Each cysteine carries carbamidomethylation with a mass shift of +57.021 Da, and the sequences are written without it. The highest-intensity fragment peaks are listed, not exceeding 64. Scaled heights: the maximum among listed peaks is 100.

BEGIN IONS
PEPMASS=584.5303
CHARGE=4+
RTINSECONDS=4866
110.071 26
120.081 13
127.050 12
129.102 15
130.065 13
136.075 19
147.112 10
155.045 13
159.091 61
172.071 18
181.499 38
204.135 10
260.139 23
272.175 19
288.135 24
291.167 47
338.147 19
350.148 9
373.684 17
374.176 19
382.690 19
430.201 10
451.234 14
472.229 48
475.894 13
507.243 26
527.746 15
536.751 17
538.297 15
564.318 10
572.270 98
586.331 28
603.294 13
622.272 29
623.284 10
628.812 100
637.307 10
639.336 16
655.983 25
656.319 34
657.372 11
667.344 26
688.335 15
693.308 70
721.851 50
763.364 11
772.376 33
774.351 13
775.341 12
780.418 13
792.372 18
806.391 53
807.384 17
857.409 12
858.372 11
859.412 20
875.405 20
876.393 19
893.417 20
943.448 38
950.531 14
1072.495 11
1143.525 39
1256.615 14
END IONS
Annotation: 110.071 [immonium H] | 129.102 [y1-H2O] | 147.112 [y1] | 155.045 [b2-NH3] | 159.091 [immonium W] | 172.071 [b2] | 204.135 [y2] | 260.139 [TW-CO internal] | 288.135 [TW internal] | 291.167 [y3] | 338.147 [AEH internal] | 350.148 [PHD internal] | 451.234 [IAEH internal] | 472.229 [y9++] | 507.243 [y5] | 527.746 [y10-H2O++] | 536.751 [y10++] | 572.270 [y11++] | 622.272 [y6] | 628.812 [y12++] | 655.983 [y18+++] | 656.319 [y18+++ isotope] | 688.335 [y19+++] | 693.308 [y7] | 721.851 [y13++] | 763.364 [y14-H2O++] | 772.376 [y14++] | 774.351 [b8-H2O] | 775.341 [b8-NH3] | 792.372 [b8] | 806.391 [y8] | 875.405 [b9-H2O] | 876.393 [b9-NH3] | 893.417 [b9] | 943.448 [y9] | 1072.495 [y10] | 1143.525 [y11] | 1256.615 [y12]
Rank 1: GNTPHDGITWIAEHLADTDSGK, very high
Modified residues: none; Calculated monoisotopic mass: 2334.0877 Da; Mass error: +1.9 ppm; Intensity explained: 73%; Bonds covered: 16 of 21; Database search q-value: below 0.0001; Protein match: Transmembrane protein (TGME49_258870, S8F787); Position in protein: 198-219; Residues whose order the peaks leave open: G1-N2, H5-I8, T18-D19

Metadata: The biological material was derived from Toxoplasma gondii ME49. Digestion was done with trypsin. Mass spectrometer used: Orbitrap Eclipse.